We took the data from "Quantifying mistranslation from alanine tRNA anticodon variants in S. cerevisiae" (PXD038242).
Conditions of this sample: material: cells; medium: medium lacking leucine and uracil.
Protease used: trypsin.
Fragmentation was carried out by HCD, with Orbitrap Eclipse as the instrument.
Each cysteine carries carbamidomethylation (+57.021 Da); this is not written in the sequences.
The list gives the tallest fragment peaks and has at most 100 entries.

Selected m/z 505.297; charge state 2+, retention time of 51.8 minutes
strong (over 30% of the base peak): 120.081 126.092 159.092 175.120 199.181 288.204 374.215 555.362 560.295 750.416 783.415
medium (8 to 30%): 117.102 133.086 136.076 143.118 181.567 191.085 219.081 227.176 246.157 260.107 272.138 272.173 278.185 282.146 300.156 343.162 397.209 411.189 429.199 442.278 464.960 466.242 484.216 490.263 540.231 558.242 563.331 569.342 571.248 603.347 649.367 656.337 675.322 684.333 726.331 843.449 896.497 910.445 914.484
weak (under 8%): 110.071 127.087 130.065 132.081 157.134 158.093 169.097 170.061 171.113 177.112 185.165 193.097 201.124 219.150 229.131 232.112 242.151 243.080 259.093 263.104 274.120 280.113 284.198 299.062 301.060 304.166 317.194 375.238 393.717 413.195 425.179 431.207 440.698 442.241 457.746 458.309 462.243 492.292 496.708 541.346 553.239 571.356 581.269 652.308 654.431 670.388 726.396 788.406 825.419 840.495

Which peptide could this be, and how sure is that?
ILGYAK(ac)FR
Estimated confidence: 99%

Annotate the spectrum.
* 783.415 = y6
* 199.181 = a2
* 126.092 = imm(K(ac)-NH3)
* 175.120 = y1
* 120.081 = imm(F)
* 136.076 = imm(Y)
* 896.497 = y7
* 563.331 = y4
* 143.118 = imm(K(ac))
* 227.176 = b2
* 670.388 = b6-H2O
* 158.093 = y1-NH3
* 726.396 = y5
* 284.198 = b3
* 492.292 = y3
Likely also present: VCFIDSIR/2 at m/z 505.26, with b2 260.107, y2 288.204, y3 375.238, y4 490.263, y5 603.347, y6 750.416, y7 910.445